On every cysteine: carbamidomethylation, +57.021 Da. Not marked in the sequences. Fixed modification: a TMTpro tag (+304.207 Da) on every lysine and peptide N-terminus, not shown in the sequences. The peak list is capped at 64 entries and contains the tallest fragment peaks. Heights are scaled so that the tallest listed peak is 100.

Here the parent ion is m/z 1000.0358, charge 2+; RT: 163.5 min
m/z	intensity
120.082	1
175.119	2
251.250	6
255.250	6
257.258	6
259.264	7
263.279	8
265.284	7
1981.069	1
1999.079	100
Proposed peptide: SETSGSFEDALLAIVR
Posterior probability: 60%
Next best: another sequence or form (confidence 40%)
Identified fragments: 1999.079: parent | 175.119: y1 | 120.082: imm. F

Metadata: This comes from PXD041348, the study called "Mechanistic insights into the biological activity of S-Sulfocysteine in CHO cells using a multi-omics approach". Taxonomy: Cricetulus griseus. The sample: run type: fraction series; strain: CHO-K1 GS; material: cells; extract: tryptic peptides, high pH reversed-phase fraction; fraction: fraction 3. Proteins were subjected to digestion with trypsin. Data acquired on timsTOF Pro.